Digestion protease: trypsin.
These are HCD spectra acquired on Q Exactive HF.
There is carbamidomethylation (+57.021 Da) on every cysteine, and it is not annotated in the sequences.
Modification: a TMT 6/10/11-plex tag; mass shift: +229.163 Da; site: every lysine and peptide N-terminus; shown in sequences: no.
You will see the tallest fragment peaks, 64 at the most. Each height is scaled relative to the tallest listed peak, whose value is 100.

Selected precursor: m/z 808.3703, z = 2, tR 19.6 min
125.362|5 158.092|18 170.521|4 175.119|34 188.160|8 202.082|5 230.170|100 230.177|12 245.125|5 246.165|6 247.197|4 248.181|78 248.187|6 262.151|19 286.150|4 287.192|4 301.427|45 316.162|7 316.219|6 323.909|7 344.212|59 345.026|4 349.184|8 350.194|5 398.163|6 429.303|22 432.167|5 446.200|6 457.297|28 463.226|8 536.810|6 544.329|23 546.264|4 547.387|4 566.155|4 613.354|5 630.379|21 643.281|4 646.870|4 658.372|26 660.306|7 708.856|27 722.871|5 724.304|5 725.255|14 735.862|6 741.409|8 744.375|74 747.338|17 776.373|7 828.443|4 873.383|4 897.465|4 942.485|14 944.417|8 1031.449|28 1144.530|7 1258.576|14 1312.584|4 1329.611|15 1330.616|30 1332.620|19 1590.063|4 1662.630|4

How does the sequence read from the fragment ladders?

The neutral mass calculated from the precursor m/z 808.3703 and charge 2+ is 1614.726 Da.

The y series is read from the C-terminus and starts from water plus a proton (19.018):
y1 175.119: +156.101 = R
y2 262.151: +87.032 = S
y3 349.184: +87.033 = S
y4 463.226: +114.042 = N
y6 724.304: +261.078 = maybe C(+57.02) + T, or M(+15.99) + N; order not shown
Subtract the last y ion from the whole peptide (MH+): 891.43 = a gap, not read here

b ions: N-terminus first, starting mass one proton (1.007):
b1 344.212: +343.205 = N with the terminal +229.16
b2 457.297: +113.085 = L/I
b3 544.329: +87.032 = S
b4 658.372: +114.043 = N

Joining the ladders at b 658.372 and y 724.304: 234.06 = maybe M(+15.99) + S; order not shown

So far the sequence reads NLSN[gap 234.06][gap 261.078]NSSR, with masses in place of the unread parts. L stands for leucine or isoleucine, which have the same mass.

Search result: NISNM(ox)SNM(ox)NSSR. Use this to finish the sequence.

- M(ox)S: calculated 234.067, observed 234.06
- NM(ox): calculated 261.078, observed 261.078
The whole peptide comes to 1614.729 Da, against 1614.726 measured.

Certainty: very strong, 99%
Fragment annotation:
y(1)-NH3	158.092
y(1)	175.119
intact tag	230.170
y(2)-NH3	245.125
y(2)	262.151
a(1)	316.219
b(1)	344.212
y(3)	349.184
a(2)	429.303
y(4)-NH3	446.200
b(2)	457.297
y(4)	463.226
b(3)	544.329
y(5)-CH4SO	546.264
a(4)	630.379
b(4)	658.372
y(6)-CH4SO	660.306
y(6)	724.304
b(5)-CH4SO	741.409
y(7)-CH4SO	747.338
precursor-CH4SO++	776.373
b(6)-CH4SO	828.443
b(7)-CH4SO	942.485